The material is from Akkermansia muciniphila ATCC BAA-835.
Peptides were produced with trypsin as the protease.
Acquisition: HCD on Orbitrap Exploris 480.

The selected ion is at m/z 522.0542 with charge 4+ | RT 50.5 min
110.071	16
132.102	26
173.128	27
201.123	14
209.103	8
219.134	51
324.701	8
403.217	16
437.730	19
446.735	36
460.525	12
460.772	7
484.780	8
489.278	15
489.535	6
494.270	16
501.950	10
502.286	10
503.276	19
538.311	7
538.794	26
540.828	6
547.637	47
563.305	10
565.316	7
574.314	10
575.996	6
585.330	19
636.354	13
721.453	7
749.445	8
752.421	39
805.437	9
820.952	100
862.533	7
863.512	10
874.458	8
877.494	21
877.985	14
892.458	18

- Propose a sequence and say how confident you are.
  AHRPTLESIAASIRHLLSI [almost certain]

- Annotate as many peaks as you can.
  - immonium H, 110.07
- y1, 132.10
- y2-H2O, 201.12
- b2, 209.10
- y2, 219.13
- b7++, 403.22
- b8-H2O++, 437.73
- b8++, 446.74
- b9-H2O++, 494.27
- b14+++, 501.95
- b14+++ M+1, 502.29
- b9++, 503.28
- b10++, 538.79
- y10++, 540.83
- b15+++, 547.64
- b5, 563.31
- b11++, 574.31
- b16+++, 585.33
- b14++, 752.42
- b7, 805.44
- b15++, 820.95
- b8-H2O, 874.46
- b16++, 877.49
- b8, 892.46

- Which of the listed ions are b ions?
  b2, b5, b7, b8, b9, b10, b11, b14, b15 and b16.

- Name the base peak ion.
  The ion b15++ accounts for m/z 820.952: the first 15 residues (AHRPTLESIAASIRH), charge 2+.

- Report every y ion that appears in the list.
  y1, y2 and y10.